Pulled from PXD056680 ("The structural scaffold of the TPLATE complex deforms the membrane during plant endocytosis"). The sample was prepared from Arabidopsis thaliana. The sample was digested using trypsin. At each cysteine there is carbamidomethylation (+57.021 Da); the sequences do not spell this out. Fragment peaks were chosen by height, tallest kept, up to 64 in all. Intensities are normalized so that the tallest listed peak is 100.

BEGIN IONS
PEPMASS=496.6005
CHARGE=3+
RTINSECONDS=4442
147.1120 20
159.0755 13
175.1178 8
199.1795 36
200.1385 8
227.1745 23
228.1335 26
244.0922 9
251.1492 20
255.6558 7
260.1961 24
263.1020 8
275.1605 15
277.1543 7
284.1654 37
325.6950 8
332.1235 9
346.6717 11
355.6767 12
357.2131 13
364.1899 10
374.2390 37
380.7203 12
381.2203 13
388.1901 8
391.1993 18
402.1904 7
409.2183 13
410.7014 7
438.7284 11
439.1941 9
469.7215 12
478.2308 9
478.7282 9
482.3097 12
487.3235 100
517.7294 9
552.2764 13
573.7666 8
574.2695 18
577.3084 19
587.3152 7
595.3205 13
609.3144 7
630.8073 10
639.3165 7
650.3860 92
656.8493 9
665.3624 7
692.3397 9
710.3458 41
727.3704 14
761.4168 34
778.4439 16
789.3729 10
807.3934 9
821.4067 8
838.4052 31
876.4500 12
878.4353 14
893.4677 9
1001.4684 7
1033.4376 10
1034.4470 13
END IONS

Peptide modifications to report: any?
None to report.

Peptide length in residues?
The peptide has 13 residues.

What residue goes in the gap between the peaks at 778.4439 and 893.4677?
The match is aspartate (D): gap 115.0238, residue mass 115.0269.

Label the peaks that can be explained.
y1	147.1120
b2	159.0755
internal-LN-CO	200.1385
internal-LN	228.1335
internal-DQ	244.0922
internal-LH	251.1492
y2	260.1961
internal-YL	277.1543
y5²⁺	325.6950
b7-H2O²⁺	346.6717
b7²⁺	355.6767
y3-NH3	357.2131
y3	374.2390
internal-YLN	391.1993
b4	409.2183
b8-H2O²⁺	410.7014
y7-NH3²⁺	438.7284
internal-HSVD	439.1941
y4	487.3235
b6-H2O	577.3084
b6	595.3205
y5	650.3860
y11-NH3²⁺	656.8493
y11²⁺	665.3624
b7-H2O	692.3397
b7	710.3458
y6-NH3	761.4168
y6	778.4439
b8	838.4052
y7-NH3	876.4500
y7	893.4677
b9	1001.4684

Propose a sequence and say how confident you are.
#1 GTLHSVDQYLNIK [near certain]

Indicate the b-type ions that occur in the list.
b2, b4, b6, b7, b8 and b9.

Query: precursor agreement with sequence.
The theoretical value, m/z 496.5999, yields a relative error of +1.1 ppm.

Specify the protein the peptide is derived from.
Sm-like protein LSM2 (LSM2, Q1H595), residues 27 to 39.

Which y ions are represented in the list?
y1, y2, y3, y4, y5, y6, y7 and y11.